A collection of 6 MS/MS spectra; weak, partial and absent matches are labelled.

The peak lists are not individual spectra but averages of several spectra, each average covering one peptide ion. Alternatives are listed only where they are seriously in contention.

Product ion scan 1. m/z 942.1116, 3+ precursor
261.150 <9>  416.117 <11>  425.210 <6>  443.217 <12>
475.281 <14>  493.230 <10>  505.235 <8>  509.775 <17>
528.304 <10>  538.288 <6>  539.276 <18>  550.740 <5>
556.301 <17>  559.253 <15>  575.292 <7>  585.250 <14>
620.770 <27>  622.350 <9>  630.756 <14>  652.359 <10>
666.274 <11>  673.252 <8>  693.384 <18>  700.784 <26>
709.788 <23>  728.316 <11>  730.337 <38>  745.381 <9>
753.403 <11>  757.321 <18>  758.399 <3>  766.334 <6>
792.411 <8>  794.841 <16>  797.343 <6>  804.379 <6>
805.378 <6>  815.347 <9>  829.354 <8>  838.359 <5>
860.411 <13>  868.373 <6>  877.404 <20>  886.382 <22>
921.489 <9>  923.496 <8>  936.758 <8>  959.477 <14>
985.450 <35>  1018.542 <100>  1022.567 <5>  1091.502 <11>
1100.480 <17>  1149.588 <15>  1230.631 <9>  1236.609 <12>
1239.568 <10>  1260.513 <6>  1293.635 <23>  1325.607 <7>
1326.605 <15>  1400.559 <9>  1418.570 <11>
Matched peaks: 261.150 y3 +GGK; 475.281 y5 +TI; 622.350 y6 +F; 693.384 y7 +A; 921.489 y9 +DI; 1018.542 y10 +P; 509.775 y10++; 1149.588 y11 +M; 575.292 y11++; 1236.609 y12 +S; 1293.635 y13 +G; 728.316 b7; 815.347 b8 +S; 886.382 b9 +A; 985.450 b10 +V; 1100.480 b11 +D; 1260.513 b12 +C(+57.02); 1418.570 b14 +AS; 797.343 b8-H2O; 868.373 b9-H2O; 1400.559 b14-H2O
Peptide call: LPSPM(+15.99)GESAVDC(+57.02)ASLGSMPDIAFTIGGK
Confidence: strong
Matched intensity: 42%; Order not shown by the fragments: L1-E7, A13-S14, D20-I21, T24-I25, G26-K28

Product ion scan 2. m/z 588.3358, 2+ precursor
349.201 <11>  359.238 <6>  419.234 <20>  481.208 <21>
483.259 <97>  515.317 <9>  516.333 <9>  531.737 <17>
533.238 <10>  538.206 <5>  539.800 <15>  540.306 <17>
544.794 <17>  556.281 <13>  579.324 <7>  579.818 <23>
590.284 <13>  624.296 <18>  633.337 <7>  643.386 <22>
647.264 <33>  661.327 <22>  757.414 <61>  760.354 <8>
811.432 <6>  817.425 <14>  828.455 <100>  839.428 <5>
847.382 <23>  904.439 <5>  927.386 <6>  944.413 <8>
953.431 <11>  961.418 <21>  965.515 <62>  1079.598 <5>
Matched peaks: 359.238 y3 +AIR; 515.317 y5 +GV; 643.386 y6 +Q; 757.414 y7 +N; 828.455 y8 +A; 965.515 y9 +H; 483.259 y9++; 539.800 y10++ +L; 419.234 b4; 661.327 b6 +NQ; 817.425 b8 +GV; 811.432 y8-NH3; 633.337 a6; 579.324 precursor-H2O++; 579.818 precursor-NH3++; 540.306 y10++ M+1
Peptide call: PLHANQGVAIR
Confidence: very strong
Matched intensity: 65%; Order not shown by the fragments: G7-V8, A9-R11

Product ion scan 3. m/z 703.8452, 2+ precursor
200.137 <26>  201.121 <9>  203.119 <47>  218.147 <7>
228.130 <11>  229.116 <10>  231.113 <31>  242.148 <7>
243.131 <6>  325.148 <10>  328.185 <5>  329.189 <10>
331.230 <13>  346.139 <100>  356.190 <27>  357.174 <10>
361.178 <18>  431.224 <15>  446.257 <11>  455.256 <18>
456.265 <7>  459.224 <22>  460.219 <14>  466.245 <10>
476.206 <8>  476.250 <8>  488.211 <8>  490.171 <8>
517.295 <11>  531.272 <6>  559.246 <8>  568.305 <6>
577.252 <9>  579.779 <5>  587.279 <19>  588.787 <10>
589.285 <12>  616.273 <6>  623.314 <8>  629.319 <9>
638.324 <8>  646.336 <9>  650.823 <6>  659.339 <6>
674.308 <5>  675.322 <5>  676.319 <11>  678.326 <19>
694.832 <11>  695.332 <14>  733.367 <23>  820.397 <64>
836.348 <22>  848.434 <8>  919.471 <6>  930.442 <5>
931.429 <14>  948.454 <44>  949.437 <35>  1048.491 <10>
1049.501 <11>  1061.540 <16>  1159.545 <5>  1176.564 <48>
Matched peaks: 218.147 y2 +AK; 331.230 y3 +L; 446.257 y4 +D; 517.295 y5 +A; 646.336 y6 +E; 733.367 y7 +S; 820.397 y8 +S; 948.454 y9 +Q; 1061.540 y10 +L; 531.272 y10++; 1176.564 y11 +D; 588.787 y11++; 638.324 y12++ +V; 231.113 b2 +MV; 346.139 b3 +D; 459.224 b4 +L; 587.279 b5 +Q; 674.308 b6 +S; 200.137 y2-H2O; 201.121 y2-NH3; 930.442 y9-H2O; 931.429 y9-NH3; 1159.545 y11-NH3; 579.779 y11-H2O++; 203.119 a2; 431.224 a4; 694.832 precursor-H2O++; 695.332 precursor-NH3++; 229.116 DL internal; 242.148 LQ internal; 328.185 VDL internal; 357.174 DLQ internal; 460.219 b4 M+1; 589.285 y11++ M+1
Peptide call: MVDLQSSEADLAK
Confidence: very strong
Matched intensity: 67%; Order not shown by the fragments: A12-K13

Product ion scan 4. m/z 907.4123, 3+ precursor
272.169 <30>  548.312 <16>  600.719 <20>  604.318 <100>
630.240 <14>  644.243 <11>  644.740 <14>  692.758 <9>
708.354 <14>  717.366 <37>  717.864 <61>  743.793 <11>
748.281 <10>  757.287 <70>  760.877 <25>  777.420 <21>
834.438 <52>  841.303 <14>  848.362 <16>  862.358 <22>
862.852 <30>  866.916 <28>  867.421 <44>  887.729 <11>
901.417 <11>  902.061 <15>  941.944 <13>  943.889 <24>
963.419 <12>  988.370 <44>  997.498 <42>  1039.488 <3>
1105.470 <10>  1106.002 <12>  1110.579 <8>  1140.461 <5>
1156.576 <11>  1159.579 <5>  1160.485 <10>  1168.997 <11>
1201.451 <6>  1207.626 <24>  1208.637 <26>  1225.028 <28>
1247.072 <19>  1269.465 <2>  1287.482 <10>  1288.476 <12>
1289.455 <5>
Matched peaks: 272.169 y2 +PR; 548.312 y4 +YL; 777.420 y6 +TQ; 834.438 y7 +G; 997.498 y8 +Y; 1110.579 y9 +I; 1207.626 y10 +P; 604.318 y10++; 717.366 y12++ +PE; 760.877 y13++ +S; 866.916 y15++ +PD; 841.303 b8; 988.370 b9 +F; 600.719 b11++ +PD; 1287.482 b12 +S; 644.243 b12++; 692.758 b13++ +P; 757.287 b14++ +E; 862.358 b16++ +PI; 943.889 b17++ +Y; 1225.028 b22++; 708.354 y12-H2O++; 1039.488 y18-H2O++; 1269.465 b12-H2O; 748.281 b14-H2O++; 963.419 b18-H2O++; 901.417 precursor-H2O+++; 644.740 b12++ M+1; 717.864 y12++ M+1; 862.852 b16++ M+1; 867.421 y15++ M+1; 1208.637 y10 M+1; 1288.476 b12 M+1
Peptide call: NDNSHGTN(+0.98)FPDSPEPIYGTQYLPR
Confidence: very weak
Alternative assignments: NDN(+0.98)SHGTNFPDSPEPIYGTQYLPR (very weak); N(+0.98)DNSHGTNFPDSPEPIYGTQYLPR (very weak)
The site of the modification is ambiguous.
Protein: Sulfite reductase [ferredoxin], chloroplastic (SIR, O23813)

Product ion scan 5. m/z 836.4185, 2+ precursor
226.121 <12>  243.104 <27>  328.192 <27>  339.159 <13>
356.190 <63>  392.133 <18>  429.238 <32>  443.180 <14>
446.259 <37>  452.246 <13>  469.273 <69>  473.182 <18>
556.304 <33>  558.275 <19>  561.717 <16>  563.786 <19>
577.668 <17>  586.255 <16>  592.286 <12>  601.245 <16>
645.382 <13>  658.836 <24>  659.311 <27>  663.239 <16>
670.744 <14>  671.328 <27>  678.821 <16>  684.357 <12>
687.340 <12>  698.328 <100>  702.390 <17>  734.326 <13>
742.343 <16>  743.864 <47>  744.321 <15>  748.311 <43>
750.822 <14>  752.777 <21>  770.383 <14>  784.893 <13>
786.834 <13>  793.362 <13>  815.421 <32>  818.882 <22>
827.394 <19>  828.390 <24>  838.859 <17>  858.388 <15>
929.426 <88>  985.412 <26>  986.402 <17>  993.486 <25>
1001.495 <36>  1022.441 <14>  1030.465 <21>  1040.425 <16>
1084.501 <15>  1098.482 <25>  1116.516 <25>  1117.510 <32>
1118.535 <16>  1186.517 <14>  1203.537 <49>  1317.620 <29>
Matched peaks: 446.259 y4; 815.421 y8; 1001.495 y10 +AD; 1116.516 y11 +D; 1203.537 y12 +S; 658.836 y13++ +L; 743.864 y15++ +GI; 243.104 b3 +NAG; 356.190 b4 +I; 469.273 b5 +L; 556.304 b6 +S; 671.328 b7 +D; 742.343 b8 +A; 429.238 y4-NH3; 684.357 y7-NH3; 1098.482 y11-H2O; 1186.517 y12-NH3; 770.383 y16-H2O++; 339.159 b4-NH3; 452.246 b5-NH3; 328.192 a4; 827.394 precursor-H2O++; 1117.510 y11 M+1
Peptide call: NAGILSDADNGPTSALR
Confidence: very strong
Matched intensity: 44%; Order not shown by the fragments: N1-A2, N10-T13, S14-R17

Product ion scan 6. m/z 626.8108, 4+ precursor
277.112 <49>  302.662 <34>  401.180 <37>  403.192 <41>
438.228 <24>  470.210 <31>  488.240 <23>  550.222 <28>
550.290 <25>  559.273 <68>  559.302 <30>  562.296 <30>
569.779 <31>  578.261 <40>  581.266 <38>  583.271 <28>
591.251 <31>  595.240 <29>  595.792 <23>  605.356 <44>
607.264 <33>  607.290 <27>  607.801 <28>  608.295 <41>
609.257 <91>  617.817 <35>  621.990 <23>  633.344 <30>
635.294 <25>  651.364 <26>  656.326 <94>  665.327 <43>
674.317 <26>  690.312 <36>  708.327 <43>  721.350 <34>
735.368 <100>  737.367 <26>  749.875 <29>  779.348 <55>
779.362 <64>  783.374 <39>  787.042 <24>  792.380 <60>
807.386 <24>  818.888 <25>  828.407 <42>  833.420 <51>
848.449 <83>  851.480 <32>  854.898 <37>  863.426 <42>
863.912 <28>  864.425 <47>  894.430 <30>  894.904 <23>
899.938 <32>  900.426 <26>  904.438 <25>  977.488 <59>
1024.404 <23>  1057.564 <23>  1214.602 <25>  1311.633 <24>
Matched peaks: 583.271 y4; 833.420 y6 +IH; 559.273 y8++ +HF; 1214.602 y9 +P; 607.801 y9++; 1311.633 y10 +P; 656.326 y10++; 792.380 y13++ +SAN; 863.426 y15++ +AA; 609.257 b6; 708.327 b7 +V; 779.362 b8 +A; 783.374 y13-H2O++; 818.888 y14-H2O++; 854.898 y15-NH3++; 591.251 b6-H2O; 690.312 b7-H2O; 581.266 a6; 608.295 y9++ M+1
Peptide call: MGSYLGVAAASANPPHFIHLC(+57.02)YK
Confidence: strong
Matched intensity: 36%; Order not shown by the fragments: M1-G6, S11-N13, H16-F17, I18-H19, L20-K23

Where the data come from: The biological material was derived from Zea mays. Fragmented using CID.